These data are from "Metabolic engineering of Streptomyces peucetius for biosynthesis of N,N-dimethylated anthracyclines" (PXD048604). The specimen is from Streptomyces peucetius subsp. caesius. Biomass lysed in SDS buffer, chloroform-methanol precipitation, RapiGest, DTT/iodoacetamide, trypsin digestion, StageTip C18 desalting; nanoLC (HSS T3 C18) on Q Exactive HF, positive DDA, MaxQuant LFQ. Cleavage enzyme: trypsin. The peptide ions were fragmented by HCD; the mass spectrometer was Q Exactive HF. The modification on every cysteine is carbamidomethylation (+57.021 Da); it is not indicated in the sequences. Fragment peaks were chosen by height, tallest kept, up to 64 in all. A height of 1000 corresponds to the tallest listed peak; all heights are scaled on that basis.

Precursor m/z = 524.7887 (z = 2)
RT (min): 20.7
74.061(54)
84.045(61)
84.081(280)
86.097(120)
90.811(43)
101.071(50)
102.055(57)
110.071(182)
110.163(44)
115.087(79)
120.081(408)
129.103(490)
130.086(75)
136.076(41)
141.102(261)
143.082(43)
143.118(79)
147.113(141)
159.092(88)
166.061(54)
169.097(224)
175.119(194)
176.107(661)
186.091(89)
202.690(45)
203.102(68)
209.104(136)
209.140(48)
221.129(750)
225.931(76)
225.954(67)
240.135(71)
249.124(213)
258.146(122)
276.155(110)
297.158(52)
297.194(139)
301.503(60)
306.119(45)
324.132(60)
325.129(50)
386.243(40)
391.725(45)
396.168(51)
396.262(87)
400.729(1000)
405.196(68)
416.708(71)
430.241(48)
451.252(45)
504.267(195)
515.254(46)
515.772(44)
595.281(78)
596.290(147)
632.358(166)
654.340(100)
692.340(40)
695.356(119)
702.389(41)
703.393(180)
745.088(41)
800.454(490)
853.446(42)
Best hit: FTPAKVEEK
ID confidence: 0.99
Modified residues: none; Elemental formula: C48H77N11O15; Explained intensity: 62%; Bonds covered: 8 of 8; Protein: DNA polymerase I (polA, A0ABY6I3S5); Protein positions: 173-181; Protein's organism: Streptomyces peucetius; Measured neutral mass: 1047.563 Da
Ion assignments:
  147.113 y(1) +K
  276.155 y(2) +E
  405.196 y(3) +E
  504.267 y(4) +V
  632.358 y(5) +K
  703.393 y(6) +A
  800.454 y(7) +P
  400.729 y(7)^2
  451.252 y(8)^2 +T
  249.124 b(2) +FT
  129.103 y(1)-H2O
  130.086 y(1)-NH3
  258.146 y(2)-H2O
  391.725 y(7)-H2O^2
  221.129 a(2)
  141.102 int PA-CO
  169.097 int PA
  297.194 int PAK
  396.262 int PAKV
  74.061 T immonium
  84.045 E-H2O immonium
  84.081 K-NH3 immonium
  102.055 E immonium
  120.081 F immonium